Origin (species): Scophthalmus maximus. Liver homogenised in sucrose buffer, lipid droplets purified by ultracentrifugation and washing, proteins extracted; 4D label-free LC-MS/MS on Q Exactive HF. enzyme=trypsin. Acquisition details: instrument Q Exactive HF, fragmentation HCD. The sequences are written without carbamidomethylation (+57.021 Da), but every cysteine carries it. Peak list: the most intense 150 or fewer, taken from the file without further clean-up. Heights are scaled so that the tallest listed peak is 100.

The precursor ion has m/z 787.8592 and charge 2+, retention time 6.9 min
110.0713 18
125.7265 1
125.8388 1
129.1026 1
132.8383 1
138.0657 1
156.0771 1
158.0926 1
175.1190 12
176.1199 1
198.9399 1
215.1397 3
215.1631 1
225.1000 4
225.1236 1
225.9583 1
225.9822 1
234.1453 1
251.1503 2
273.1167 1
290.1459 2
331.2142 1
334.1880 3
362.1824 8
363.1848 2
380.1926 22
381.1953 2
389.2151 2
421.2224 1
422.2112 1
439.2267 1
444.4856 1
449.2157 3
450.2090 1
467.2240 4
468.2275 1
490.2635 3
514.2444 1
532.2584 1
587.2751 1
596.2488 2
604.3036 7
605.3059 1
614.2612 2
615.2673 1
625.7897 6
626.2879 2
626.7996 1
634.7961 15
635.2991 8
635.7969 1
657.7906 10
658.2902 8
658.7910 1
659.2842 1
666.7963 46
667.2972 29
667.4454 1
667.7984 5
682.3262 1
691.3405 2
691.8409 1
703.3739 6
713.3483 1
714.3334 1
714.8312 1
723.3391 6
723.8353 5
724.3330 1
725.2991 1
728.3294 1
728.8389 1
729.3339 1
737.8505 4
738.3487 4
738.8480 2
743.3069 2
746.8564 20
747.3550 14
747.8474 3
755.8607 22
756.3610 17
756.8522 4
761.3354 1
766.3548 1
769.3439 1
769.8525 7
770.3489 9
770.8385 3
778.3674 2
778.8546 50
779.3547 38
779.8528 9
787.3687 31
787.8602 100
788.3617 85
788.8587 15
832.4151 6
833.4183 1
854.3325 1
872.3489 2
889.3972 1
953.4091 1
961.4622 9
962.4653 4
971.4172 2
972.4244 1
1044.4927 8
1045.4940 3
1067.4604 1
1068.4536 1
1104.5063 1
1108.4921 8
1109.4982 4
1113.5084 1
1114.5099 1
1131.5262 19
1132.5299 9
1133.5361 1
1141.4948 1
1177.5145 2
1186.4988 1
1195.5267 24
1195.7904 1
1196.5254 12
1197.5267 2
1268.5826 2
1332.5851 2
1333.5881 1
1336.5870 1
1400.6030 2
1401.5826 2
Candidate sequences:
1. ELHSM[Oxidation]EEVNTVDR	99%
Modifications: oxidation on M5 | Elemental formula: C63H103N19O26S | Calculated monoisotopic mass: 1573.7042 Da | Precursor mass error: -0.2 ppm | Share of listed intensity explained: 83%
Fragment annotation: y1 175.1190, y2 290.1459, y3 389.2151, y4 490.2635, y5 604.3036, y6 703.3739, y7 832.4151, y8 961.4622, y9 1108.4921, y10 1195.5267, y11 1332.5851, y11(2+) 666.7963, y12(2+) 723.3391, b3 380.1926, b4 467.2240, b5 614.2612, b6 743.3069, b7 872.3489, b8 971.4172, b10 1186.4988, b12 1400.6030, y1-NH3 158.0926, y2-NH3 273.1167, y5-NH3 587.2751, y9-CH4SO 1044.4927, y10-CH4SO 1131.5262, y10-H2O 1177.5145, y11-CH4SO 1268.5826, y11-CH4SO(2+) 634.7961, y11-H2O(2+) 657.7906, y12-CH4SO(2+) 691.3405, y12-H2O(2+) 714.3334, y12-NH3(2+) 714.8312, b2-H2O 225.1236, b3-H2O 362.1824, b4-H2O 449.2157, b5-H2O 596.2488, b6-H2O 725.2991, b7-H2O 854.3325, b8-H2O 953.4091, a2 215.1397, a4 439.2267, prec-CH4SO(2+) 755.8607, prec-H2O(2+) 778.8546, prec(2+) 787.8602, internal-HS 225.1000, internal-LH 251.1503, immonium H 110.0713, b3-H2O 13C 363.1848, b3 13C 381.1953, b4 13C 468.2275, y5 13C 605.3059, b5 13C 615.2673, y11-CH4SO(2+) 13C 635.2991, y11-CH4SO(2+) 13C2 635.7969, y11-H2O(2+) 13C 658.2902, y11-H2O(2+) 13C2 658.7910, y11(2+) 13C 667.2972, y11(2+) 13C2 667.7984, y12-CH4SO(2+) 13C 691.8409, y12(2+) 13C 723.8353, y12(2+) 13C2 724.3330, prec-CH4SO(2+) 13C 756.3610, prec-H2O(2+) 13C 779.3547, prec-H2O(2+) 13C2 779.8528, prec(2+) 13C 788.3617, prec(2+) 13C2 788.8587, y7 13C 833.4183, y8 13C 962.4653, b8 13C 972.4244, y9-CH4SO 13C 1045.4940, y9 13C 1109.4982, y10-CH4SO 13C 1132.5299, y10-CH4SO 13C2 1133.5361, y10 13C 1196.5254, y10 13C2 1197.5267, y11 13C 1333.5881